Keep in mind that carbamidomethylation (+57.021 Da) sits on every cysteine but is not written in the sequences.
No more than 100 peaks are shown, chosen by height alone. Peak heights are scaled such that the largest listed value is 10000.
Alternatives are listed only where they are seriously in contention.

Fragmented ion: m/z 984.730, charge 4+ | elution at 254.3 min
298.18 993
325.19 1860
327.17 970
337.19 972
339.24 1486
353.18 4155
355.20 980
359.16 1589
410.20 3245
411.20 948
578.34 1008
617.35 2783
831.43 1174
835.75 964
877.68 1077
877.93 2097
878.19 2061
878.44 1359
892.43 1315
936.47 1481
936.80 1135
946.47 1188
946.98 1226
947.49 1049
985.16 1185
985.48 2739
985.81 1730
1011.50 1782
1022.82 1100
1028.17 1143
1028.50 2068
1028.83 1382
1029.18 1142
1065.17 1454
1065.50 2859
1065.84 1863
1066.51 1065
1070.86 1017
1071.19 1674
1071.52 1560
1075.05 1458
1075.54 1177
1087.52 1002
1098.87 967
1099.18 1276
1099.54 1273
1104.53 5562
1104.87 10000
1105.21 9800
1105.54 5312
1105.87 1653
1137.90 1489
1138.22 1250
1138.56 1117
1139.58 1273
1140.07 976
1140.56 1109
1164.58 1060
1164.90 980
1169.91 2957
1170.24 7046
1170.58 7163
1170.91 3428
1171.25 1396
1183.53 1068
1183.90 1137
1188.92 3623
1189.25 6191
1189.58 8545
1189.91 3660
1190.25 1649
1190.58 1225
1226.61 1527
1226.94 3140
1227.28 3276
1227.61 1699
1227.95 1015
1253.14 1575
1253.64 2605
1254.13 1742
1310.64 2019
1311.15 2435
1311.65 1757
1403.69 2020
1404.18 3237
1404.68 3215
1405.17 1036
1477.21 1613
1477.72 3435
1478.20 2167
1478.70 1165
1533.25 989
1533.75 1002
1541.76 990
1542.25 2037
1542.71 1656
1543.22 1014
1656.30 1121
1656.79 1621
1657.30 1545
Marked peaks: 617.35 -> y5; 947.49 -> y8; 831.43 -> y14²⁺; 946.47 -> y16²⁺; 1075.05 -> y18²⁺; 1139.58 -> y19²⁺; 1253.14 -> y21²⁺; 835.75 -> y21³⁺; 1310.64 -> y22²⁺; 1403.69 -> y23²⁺; 1477.21 -> y24²⁺; 1541.76 -> y25²⁺; 1028.17 -> y25³⁺; 1070.86 -> y26³⁺; 1656.30 -> y27²⁺; 1104.53 -> y27³⁺; 1169.91 -> y29³⁺; 1188.92 -> y30³⁺; 1226.61 -> y31³⁺; 1533.25 -> y25-NH3²⁺; 353.18 -> b3-H2O; 410.20 -> b4-H2O; 298.18 -> int(PVT); 355.20 -> int(GPVT); 359.16 -> int(TQE); 946.98 -> y16²⁺ 13C; 1028.50 -> y25³⁺ 13C; 1071.19 -> y26³⁺ 13C; 1071.52 -> y26³⁺ 13C2; 1104.87 -> y27³⁺ 13C; 1105.21 -> y27³⁺ 13C2; 1105.54 -> y27³⁺ 13C3; 1140.07 -> y19²⁺ 13C; 1170.24 -> y29³⁺ 13C; 1170.58 -> y29³⁺ 13C2; 1170.91 -> y29³⁺ 13C3; 1189.25 -> y30³⁺ 13C; 1189.58 -> y30³⁺ 13C2; 1189.91 -> y30³⁺ 13C3; 1226.94 -> y31³⁺ 13C; 1227.28 -> y31³⁺ 13C2; 1227.61 -> y31³⁺ 13C3; 1253.64 -> y21²⁺ 13C; 1311.15 -> y22²⁺ 13C; 1311.65 -> y22²⁺ 13C2; 1404.18 -> y23²⁺ 13C; 1404.68 -> y23²⁺ 13C2; 1405.17 -> y23²⁺ 13C3; 1477.72 -> y24²⁺ 13C; 1533.75 -> y25-NH3²⁺ 13C; 1656.79 -> y27²⁺ 13C; 1657.30 -> y27²⁺ 13C2
Candidate: EQLGPVTQEFWDNLEKETEGLRQEMSKDLEEVK with an M+1 precursor (more likely than not); EQLGPVTQ(+0.98)EFWDNLEKETEGLRQEMSKDLEEVK (less likely)
A deamidated peptide is hard to tell from a heavier isotope of the unmodified one.
Species: Homo sapiens

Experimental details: Sampled organism(s): Homo sapiens. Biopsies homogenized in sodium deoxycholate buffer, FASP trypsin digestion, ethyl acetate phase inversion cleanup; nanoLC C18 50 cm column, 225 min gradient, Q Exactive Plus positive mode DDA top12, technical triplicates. Sample conditions: material: colon mucosa biopsy (sigmoid); clinical group: healthy control; method: nanoLC C18, Q Exactive Plus, positive DDA, label-free. Digest: trypsin. Fragmentation used: HCD.